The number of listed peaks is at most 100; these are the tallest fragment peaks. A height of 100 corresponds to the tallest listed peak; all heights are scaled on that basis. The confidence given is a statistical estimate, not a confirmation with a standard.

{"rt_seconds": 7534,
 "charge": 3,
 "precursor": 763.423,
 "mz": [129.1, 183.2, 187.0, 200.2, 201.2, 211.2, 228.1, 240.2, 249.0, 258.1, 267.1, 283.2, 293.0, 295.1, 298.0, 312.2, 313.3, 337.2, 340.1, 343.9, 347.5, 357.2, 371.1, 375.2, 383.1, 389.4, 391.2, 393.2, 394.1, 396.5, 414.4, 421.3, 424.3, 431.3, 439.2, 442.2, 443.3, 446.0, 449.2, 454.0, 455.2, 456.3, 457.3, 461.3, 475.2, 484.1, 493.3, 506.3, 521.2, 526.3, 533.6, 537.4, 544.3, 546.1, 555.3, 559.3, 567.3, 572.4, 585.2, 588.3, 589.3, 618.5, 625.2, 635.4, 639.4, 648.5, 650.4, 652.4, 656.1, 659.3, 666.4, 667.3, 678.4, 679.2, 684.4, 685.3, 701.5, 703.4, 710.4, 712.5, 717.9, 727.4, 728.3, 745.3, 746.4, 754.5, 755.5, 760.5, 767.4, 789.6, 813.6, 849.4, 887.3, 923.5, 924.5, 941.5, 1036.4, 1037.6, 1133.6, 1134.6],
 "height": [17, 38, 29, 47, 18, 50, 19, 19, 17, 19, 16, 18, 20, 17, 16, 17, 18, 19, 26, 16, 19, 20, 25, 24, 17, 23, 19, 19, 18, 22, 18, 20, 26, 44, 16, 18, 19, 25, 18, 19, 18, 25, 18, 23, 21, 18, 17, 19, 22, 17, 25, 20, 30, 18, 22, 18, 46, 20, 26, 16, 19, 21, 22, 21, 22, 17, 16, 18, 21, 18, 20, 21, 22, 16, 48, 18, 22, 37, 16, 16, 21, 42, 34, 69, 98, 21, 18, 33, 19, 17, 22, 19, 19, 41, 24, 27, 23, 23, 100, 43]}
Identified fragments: 129.1 y1-H2O; 200.2 a2; 228.1 b2; 357.2 b3-H2O; 375.2 b3; 431.3 y4; 526.3 y5-H2O; 544.3 y5; 567.3 y10++; 585.2 b5; 659.3 y6; 666.4 b6-H2O; 667.3 b6-NH3; 684.4 b6; 685.3 b6 M+1; 760.5 y7; 923.5 y8; 941.5 b8; 1133.6 y10; 1134.6 y10 M+1
Match: QVFPLVEQLTPLYTDLINGK
Assignment confidence: 0.99
Other candidates: n/a
Formula: C107H170N24O31; Monoisotopic mass: 2287.2464 Da; Cleavages seen: 11 of 19; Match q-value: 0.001; Source protein: RNase H type-1 domain-containing protein (A0A3Q7E8V9); Protein positions: 602-621; Neutral mass: 2287.247 Da; Order not fixed by the main ion series: Q1-V2, P4-L5, E7-Q8, L9-T10, P11-L12, I17-K20

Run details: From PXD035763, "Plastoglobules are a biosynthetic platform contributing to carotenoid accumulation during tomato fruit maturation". Source organism: Solanum lycopersicum. Conditions of this sample: strain: Micro-Tom; material: fruit plastoglobules. Protein digestion was performed with trypsin. Tandem mass spectra were obtained on Orbitrap Exploris 480. MS2 resolution: low (0.5 m/z tolerance).